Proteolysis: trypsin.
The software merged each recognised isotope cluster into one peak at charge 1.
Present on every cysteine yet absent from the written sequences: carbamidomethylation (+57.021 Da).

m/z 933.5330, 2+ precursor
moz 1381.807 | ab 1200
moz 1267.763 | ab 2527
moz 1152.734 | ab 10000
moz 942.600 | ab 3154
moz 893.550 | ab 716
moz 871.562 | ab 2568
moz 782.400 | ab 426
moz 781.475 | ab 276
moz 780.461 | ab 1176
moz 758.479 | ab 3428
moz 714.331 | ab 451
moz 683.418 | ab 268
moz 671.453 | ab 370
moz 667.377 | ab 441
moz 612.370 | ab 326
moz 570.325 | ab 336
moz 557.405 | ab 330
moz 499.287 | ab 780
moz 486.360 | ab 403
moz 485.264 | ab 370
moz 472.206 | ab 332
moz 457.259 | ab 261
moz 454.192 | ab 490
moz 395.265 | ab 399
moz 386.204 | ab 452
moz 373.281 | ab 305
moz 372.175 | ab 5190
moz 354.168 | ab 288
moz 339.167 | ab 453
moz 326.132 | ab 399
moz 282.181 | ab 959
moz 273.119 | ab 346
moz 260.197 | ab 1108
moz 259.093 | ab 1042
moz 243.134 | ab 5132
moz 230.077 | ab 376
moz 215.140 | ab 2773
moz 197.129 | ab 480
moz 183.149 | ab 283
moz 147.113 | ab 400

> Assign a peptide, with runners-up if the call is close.
LEELNDPLAISNALILK (prob. 99%)

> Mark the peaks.
y1	147.113
a2	215.140
int(ND)	230.077
b2	243.134
int(EE)	259.093
y2	260.197
int(SNA)	273.119
int(PLA)	282.181
b3-H2O	354.168
b3	372.175
y3	373.281
int(AISN)	386.204
int(PLAI)	395.265
int(ELND)	472.206
b4	485.264
y4	486.360
y5	557.405
y6	671.453
b6	714.331
y7	758.479
y8	871.562
y9	942.600
y11	1152.734
y12	1267.763
y13	1381.807

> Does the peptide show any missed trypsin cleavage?
Count: 0.

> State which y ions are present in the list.
y1, y2, y3, y4, y5, y6, y7, y8, y9, y11, y12 and y13.